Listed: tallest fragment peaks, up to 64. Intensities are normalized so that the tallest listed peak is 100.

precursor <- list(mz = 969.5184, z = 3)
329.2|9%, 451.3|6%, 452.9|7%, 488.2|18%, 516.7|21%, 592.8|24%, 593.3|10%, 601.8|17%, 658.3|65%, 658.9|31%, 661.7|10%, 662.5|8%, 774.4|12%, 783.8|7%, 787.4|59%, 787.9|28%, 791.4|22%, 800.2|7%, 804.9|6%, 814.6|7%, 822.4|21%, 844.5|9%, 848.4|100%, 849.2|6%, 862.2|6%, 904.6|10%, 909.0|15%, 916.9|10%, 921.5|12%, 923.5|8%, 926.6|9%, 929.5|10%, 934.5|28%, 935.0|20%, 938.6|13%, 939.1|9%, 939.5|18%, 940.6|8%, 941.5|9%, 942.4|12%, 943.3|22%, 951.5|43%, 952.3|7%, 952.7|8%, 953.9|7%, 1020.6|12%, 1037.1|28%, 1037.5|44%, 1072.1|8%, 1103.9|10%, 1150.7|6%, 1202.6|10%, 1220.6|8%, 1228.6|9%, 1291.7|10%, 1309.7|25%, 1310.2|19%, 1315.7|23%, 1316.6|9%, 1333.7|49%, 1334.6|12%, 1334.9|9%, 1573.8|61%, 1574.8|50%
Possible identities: {"(+304.21)-EDIEIAGSTIPANDGVVFSTALINR": "90%"}
Mods: a TMTpro tag on the N-terminus
Formula: C121[13C]7H209N31[15N]2O43
Theoretical neutral mass: 2905.5358 Da
Mass error: -0.8 ppm
Intensity explained: 34%
Bonds covered: 9 of 24
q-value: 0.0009
Species: Streptomyces formicae
Measured neutral mass: 2905.533 Da
Annotation: y7 at 774.4, y15^2 at 787.4, b4 at 791.4, b5 at 904.6, y8 at 921.5, b16-H2O^2 at 935.0, y9 at 1020.6, b9-H2O at 1202.6, b9 at 1220.6, y12 at 1291.7, b23^2 at 1309.7, b10-H2O at 1315.7, b10-H2O 13C at 1316.6, b10 at 1333.7, b10 13C at 1334.6, y15 at 1573.8, y15 13C at 1574.8

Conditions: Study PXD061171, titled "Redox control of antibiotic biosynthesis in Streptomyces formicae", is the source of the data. The sample was prepared from Streptomyces formicae. Conditions of this sample: material: whole-cell biomass; medium: SFM agar; time: 5 days growth. The protease used was trypsin. Spectra were recorded on Orbitrap Eclipse using CID fragmentation. Low-resolution MS/MS; allow 0.5 m/z on fragment masses.